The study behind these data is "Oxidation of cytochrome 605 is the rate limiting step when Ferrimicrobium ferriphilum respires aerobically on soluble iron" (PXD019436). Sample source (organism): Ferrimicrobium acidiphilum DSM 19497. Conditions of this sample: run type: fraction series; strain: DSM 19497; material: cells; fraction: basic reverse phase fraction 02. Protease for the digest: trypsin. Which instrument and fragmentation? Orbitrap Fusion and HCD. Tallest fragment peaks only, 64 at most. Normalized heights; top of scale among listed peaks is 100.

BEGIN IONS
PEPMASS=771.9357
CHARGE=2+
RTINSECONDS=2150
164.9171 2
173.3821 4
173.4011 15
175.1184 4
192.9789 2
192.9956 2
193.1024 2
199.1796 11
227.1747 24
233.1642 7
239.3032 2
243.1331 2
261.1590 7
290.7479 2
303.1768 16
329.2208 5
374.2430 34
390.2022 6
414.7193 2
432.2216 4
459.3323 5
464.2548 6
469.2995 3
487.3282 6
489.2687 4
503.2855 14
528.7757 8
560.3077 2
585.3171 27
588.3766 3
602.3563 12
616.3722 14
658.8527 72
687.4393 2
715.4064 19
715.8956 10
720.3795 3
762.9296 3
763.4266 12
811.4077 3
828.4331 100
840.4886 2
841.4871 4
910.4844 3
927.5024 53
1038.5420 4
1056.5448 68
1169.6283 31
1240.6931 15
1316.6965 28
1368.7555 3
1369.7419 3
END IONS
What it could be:
* ILFIEVGPNKEQR - 99%
Formula: C70H115N19O20; Calculated mass: 1541.8566 Da; Precursor mass error: +0.2 ppm; Source protein: ATP-binding protein (FEAC_18530, A0A0D8FTV0)
Assigned peaks: 175.1184: y1, 199.1796: a2, 227.1747: b2, 233.1642: internal LF-CO, 243.1331: internal IE, 261.1590: internal LF, 303.1768: y2, 374.2430: b3, 390.2022: internal FIE, 414.7193: y7++, 432.2216: y3, 459.3323: a4, 464.2548: y8++, 487.3282: b4, 489.2687: internal FIEV, 503.2855: internal LFIE, 528.7757: y9++, 585.3171: y10++, 588.3766: a5, 616.3722: b5, 658.8527: y11++, 762.9296: parent-H2O++, 763.4266: parent-NH3++, 811.4077: y7-NH3, 828.4331: y7, 927.5024: y8, 1038.5420: y9-H2O, 1056.5448: y9, 1169.6283: y10, 1240.6931: b11, 1316.6965: y11, 1368.7555: b12